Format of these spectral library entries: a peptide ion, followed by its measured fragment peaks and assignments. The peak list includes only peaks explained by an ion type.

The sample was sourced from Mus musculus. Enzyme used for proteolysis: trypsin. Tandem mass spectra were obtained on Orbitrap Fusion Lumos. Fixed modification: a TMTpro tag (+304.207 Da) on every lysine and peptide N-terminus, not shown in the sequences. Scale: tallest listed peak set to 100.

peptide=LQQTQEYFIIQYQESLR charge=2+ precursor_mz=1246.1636
pk 175.1184 25 = y1
pk 305.2133 51 = cleaved tag
pk 375.2333 26 = y3
pk 390.3023 27 = a1
pk 418.2972 100 = b1
pk 546.3557 51 = b2
pk 632.3348 17 = y5
pk 674.4128 36 = b3
pk 775.4594 17 = b4
pk 795.4021 22 = y6
pk 923.4541 33 = y7
pk 1032.5713 17 = b6
pk 1149.6293 20 = y9
pk 1178.6086 16 = b7-NH3
pk 1237.6498 17 = precursor-NH3(2+)
pk 1296.6935 39 = y10
pk 1459.7549 23 = y11
pk 1588.8103 19 = y12
Confidence: high

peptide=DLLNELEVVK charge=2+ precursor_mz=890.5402
pk 244.0916 7 = internal-NE
pk 305.2137 27 = cleaved tag
pk 420.2412 68 = b1
pk 451.3194 100 = y1
pk 505.3294 9 = a2
pk 533.3253 36 = b2
pk 550.3879 42 = y2
pk 618.4188 6 = a3
pk 646.4094 35 = b3
pk 649.4554 20 = y3
pk 732.4589 7 = a4
pk 760.4537 22 = b4
pk 778.4970 19 = y4
pk 1002.5783 17 = b6
pk 1020.6204 6 = y6
pk 1103.6260 6 = a7
pk 1114.5975 6 = b7-NH3
pk 1131.6200 35 = b7
pk 1134.6620 6 = y7
pk 1230.6897 20 = b8
pk 1329.7517 9 = b9
Confidence: high

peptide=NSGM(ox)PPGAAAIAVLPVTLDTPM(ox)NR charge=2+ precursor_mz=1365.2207
pk 175.1187 12 = y1
pk 394.2072 13 = internal-PPGAA
pk 419.2557 32 = b1
pk 469.2505 26 = y4-CH4SO
pk 506.2886 18 = b2
pk 533.2482 12 = y4
pk 563.3101 44 = b3
pk 570.2989 83 = y5-CH4SO
pk 634.2957 70 = y5
pk 646.3470 92 = b4-CH4SO
pk 710.3450 100 = b4
pk 897.4727 9 = b7-CH4SO
pk 963.4612 14 = y8
pk 968.5060 16 = b8-CH4SO
pk 1032.5109 12 = b8
pk 1039.5441 17 = b9-CH4SO
pk 1095.5778 66 = y10-CH4SO
pk 1103.5515 13 = b9
pk 1110.5836 16 = b10-CH4SO
pk 1159.5740 40 = y10
pk 1174.5936 11 = b10
pk 1208.6597 28 = y11-CH4SO
pk 1223.6742 19 = b11-CH4SO
pk 1287.6626 12 = b11
pk 1307.7250 9 = y12-CH4SO
pk 1378.7610 17 = y13-CH4SO
pk 1393.7723 14 = b13-CH4SO
pk 1442.7649 12 = y13
pk 1457.7625 13 = b13
pk 1506.8549 16 = b14-CH4SO
pk 1562.8940 16 = y15-CH4SO
pk 1956.0758 18 = y20-CH4SO
Confidence: high

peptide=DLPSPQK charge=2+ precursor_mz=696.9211
pk 185.0917 2 = internal-PS
pk 226.1182 3 = internal-PQ
pk 305.2140 18 = cleaved tag
pk 451.3195 53 = y1
pk 505.3304 19 = a2
pk 533.3253 61 = b2
pk 562.3513 3 = y2-NH3
pk 579.3785 6 = y2
pk 630.3779 9 = b3
pk 676.4313 100 = y3
pk 717.4098 31 = b4
pk 745.4517 2 = y4-H2O
pk 763.4629 16 = y4
pk 842.5039 5 = y5-H2O
pk 860.5149 77 = y5
pk 914.5251 4 = a6
pk 942.5220 11 = b6
pk 973.5997 26 = y6
Confidence: high

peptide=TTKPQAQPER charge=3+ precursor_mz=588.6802
pk 112.0870 5 = R-NH3 immonium
pk 158.0922 6 = y1-NH3
pk 175.1188 78 = y1
pk 287.1353 5 = y2-NH3
pk 297.1548 8 = internal-PQA
pk 305.2142 24 = cleaved tag
pk 378.2660 5 = a1
pk 384.1874 49 = y3-NH3
pk 401.2142 34 = y3
pk 406.2618 17 = b1
pk 425.2140 14 = internal-PQAQ
pk 507.3109 8 = b2
pk 529.2733 10 = y4
pk 582.6732 4 = precursor-H2O(3+)
pk 583.0082 10 = precursor-NH3(3+)
pk 600.3100 20 = y5
pk 728.3665 7 = y6
pk 808.3927 11 = y7-NH3
pk 825.4196 100 = y7
pk 911.6167 12 = a3
pk 939.6116 60 = b3
pk 1136.7280 5 = a5
pk 1164.7225 22 = b5
pk 1235.7579 30 = b6
pk 1257.7225 17 = y8
pk 1358.7662 24 = y9
pk 1363.8182 49 = b7
Confidence: high